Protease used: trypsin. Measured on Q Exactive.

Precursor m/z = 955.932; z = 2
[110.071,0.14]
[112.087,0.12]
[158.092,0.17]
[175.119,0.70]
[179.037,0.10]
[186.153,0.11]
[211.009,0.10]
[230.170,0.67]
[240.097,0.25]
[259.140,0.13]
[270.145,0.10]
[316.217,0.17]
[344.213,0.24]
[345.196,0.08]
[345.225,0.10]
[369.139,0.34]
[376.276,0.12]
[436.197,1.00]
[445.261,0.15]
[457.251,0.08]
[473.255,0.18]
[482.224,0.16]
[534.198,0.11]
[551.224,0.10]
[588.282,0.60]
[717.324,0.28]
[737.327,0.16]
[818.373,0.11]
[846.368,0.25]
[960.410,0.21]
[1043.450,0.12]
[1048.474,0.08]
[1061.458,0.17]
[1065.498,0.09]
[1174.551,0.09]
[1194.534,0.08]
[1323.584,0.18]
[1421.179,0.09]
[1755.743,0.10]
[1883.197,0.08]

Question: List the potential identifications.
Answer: [TMT6plex]-NEDEENTLSVDC[Carbamidomethyl]TR
Probability correct: 0.99
Other possibilities: none

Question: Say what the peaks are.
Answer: y3 436.197 | y1 175.119 | whole tag 230.170 | b3 588.282 | b4 717.324 | b5 846.368 | b1 344.213 | b6 960.410 | y11 1323.584 | b2 473.255 | b7 1061.458 | a1 316.217 | y1-NH3 158.092 | y6 737.327 | a2 445.261 | y2-NH3 259.140 | imm(R-NH3) 112.087 | b7-H2O 1043.450 | a5 818.373 | y4-NH3 534.198 | y4 551.224 | b8 1174.551 | y9 1065.498 | y10 1194.534 | y9-NH3 1048.474

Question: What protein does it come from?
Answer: Cell division control protein 45 homolog (CDC45, O75419), residues 256 to 269.

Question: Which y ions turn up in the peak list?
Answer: y1, y3, y4, y6, y9, y10 and y11.